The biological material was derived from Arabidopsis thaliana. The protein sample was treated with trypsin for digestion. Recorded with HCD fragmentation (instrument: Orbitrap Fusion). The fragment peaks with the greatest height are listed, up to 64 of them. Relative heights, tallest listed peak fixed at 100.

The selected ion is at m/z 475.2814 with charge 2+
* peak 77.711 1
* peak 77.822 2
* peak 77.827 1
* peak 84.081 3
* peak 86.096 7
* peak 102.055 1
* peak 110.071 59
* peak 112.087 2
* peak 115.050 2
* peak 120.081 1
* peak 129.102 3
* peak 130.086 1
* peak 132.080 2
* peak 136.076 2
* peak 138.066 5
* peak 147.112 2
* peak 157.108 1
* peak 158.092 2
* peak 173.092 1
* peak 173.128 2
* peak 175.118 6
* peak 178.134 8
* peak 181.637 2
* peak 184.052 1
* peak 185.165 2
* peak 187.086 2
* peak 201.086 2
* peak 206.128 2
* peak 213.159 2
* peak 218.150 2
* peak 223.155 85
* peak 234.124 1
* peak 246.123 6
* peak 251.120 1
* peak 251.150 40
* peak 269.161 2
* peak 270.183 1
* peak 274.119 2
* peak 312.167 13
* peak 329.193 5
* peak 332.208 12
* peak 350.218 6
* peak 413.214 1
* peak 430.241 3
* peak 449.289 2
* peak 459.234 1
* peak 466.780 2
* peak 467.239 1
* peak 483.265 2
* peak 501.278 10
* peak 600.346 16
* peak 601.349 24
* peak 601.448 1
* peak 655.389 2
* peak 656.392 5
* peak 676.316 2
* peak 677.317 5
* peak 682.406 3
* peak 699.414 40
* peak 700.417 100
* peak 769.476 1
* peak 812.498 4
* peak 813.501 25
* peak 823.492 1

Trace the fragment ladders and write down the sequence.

The 2+ precursor ion, m/z 475.2814, has neutral mass 948.548 Da.

Series: y; read from: C-terminus; start: water plus a proton (19.018):
y1 175.118: +156.100 = R
y3 329.193: +154.075 = a gap that fits G + P (order open)
y4 430.241: +101.048 = T
y5 501.278: +71.037 = A
y6 600.346: +99.068 = V
y7 699.414: +99.068 = V
y8 812.498: +113.084 = L/I
The whole peptide (MH+) lies 137.06 above the last y ion, matching H

b ladder as read from the N-terminus, with a proton (1.007) as the base:
b2 251.150: +250.143 = a gap that fits H + L/I (order open)
b3 350.218: +99.068 = V
b4 449.289: +99.071 = V

From these steps alone: HLVVAT<gap 154.075>R. L stands for leucine or isoleucine, which have the same mass.

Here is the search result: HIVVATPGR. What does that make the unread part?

The gap of 154.075 is PG, calculated 154.074.
Peptide mass: 948.550 Da (calculated).

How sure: 99%
Peak labels: b7-H2O = 700.417, a2 = 223.155, immonium H = 110.071, b2 = 251.150, y7 = 699.414, y6 = 600.346, y3-NH3 = 312.167, b3-H2O = 332.208, y5 = 501.278, immonium L/I = 86.096, y1 = 175.118, b3 = 350.218, y3 = 329.193, y8 = 812.498, y4 = 430.241, int. IV-CO = 185.165, int. IV = 213.159, y5-H2O = 483.265, b4 = 449.289, immonium R-NH3 = 112.087, y1-NH3 = 158.092, int. AT = 173.092, y4-NH3 = 413.214, int. VVA = 270.183, y1-H2O = 157.108